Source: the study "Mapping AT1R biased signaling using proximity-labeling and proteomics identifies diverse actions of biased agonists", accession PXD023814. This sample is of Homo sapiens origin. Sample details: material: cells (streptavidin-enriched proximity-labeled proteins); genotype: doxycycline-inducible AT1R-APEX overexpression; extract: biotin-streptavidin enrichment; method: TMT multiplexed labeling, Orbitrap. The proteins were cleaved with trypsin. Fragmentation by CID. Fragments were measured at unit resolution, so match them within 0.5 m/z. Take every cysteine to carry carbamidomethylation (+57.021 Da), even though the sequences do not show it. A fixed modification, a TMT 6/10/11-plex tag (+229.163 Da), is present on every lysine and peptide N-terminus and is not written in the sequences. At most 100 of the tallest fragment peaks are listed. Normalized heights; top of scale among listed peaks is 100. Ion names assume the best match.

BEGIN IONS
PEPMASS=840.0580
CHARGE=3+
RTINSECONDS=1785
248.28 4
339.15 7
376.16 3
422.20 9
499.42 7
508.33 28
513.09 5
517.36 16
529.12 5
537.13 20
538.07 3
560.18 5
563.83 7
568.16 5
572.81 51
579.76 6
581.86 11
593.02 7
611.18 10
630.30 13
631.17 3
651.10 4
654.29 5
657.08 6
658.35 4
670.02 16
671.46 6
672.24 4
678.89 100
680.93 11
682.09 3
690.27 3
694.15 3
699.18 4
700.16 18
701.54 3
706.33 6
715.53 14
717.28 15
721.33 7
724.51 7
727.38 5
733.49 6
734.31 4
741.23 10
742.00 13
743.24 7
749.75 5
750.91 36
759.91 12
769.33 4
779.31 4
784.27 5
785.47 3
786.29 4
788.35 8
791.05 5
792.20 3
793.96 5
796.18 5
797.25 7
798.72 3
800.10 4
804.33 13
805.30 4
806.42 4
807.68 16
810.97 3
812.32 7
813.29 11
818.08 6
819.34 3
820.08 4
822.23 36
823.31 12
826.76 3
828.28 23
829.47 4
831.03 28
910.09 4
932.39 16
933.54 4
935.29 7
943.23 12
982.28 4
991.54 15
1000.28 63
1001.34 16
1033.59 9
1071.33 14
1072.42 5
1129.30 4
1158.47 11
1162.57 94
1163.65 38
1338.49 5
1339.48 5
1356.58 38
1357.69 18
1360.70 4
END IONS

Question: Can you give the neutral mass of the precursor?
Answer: From (m/z − 1.00728) × 3 we get 2517.152 Da.

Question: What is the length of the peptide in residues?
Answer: 21 residues long.

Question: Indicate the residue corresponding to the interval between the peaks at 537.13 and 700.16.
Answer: The residue matching the gap of 163.03 is tyrosine (Y), residue mass 163.06.

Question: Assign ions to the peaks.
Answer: 422.20 is y3 +CSR; 537.13 is y4 +D; 700.16 is y5 +Y; 828.28 is y6 +Q; 943.23 is y7 +D; 1000.28 is y8 +G; 1071.33 is y9 +A; 1158.47 is y10 +S; 579.76 is y10 2+; 1356.58 is y12 +PT; 678.89 is y12 2+; 717.28 is b5; 804.33 is b6 +S; 932.39 is b7 +Q; 1033.59 is b8 +T; 1162.57 is b9 +E; 581.86 is b9 2+; 1360.70 is b11 +PT; 680.93 is b11 2+; 759.91 is b13 2+ +SA; 788.35 is b14 2+ +G; 991.54 is b17 2+ +DQY; 1338.49 is y12-H2O; 1339.48 is y12-NH3; 715.53 is b12-H2O 2+; 750.91 is b13-H2O 2+; 517.36 is b3 or b8 2+; 538.07 is y4 isotope; 805.30 is b6 isotope; 829.47 is y6 isotope; 933.54 is b7 isotope; 1072.42 is y9 isotope; 1163.65 is b9 isotope; 1357.69 is y12 isotope

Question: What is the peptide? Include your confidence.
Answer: LSSLSSQTEPTSAGDQYDCSR
Estimated confidence: high, 99%

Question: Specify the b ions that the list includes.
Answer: b5, b6, b7, b8, b9, b11, b13, b14 and b17.

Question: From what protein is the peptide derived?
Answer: Uncharacterized protein KIAA1671 (KIAA1671, Q9BY89), residues 1572 to 1592.

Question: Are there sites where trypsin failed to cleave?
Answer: Count: 0.